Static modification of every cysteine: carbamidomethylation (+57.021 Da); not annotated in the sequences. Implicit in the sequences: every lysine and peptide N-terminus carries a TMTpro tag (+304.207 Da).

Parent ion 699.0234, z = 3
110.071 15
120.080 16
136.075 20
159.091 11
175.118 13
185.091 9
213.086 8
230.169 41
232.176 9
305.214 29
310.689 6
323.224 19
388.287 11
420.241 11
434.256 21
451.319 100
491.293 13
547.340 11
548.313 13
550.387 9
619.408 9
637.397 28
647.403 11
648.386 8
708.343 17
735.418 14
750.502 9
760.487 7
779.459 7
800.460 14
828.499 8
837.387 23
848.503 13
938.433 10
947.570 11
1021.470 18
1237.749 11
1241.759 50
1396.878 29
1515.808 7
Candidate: WGCETTGQAYWK
Conf.: almost certain
Matched intensity: 44% | Observed mass: 2094.048 Da
Fragment assignments: 451.319 y1, 637.397 y2, 800.460 y3, 491.293 b1, 548.313 b2, 708.343 b3, 837.387 b4, 938.433 b5, 310.689 y2-NH3^2, 1021.470 b6-H2O, 136.075 imm. Y, 159.091 imm. W, 305.214 intact tag

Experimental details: The sample analysed here came from Mus musculus. Sample details: material: chondrocytes; extract: total protein (unenriched); fraction: 11. Digestion was done with trypsin. Instrument used: Orbitrap Fusion Lumos.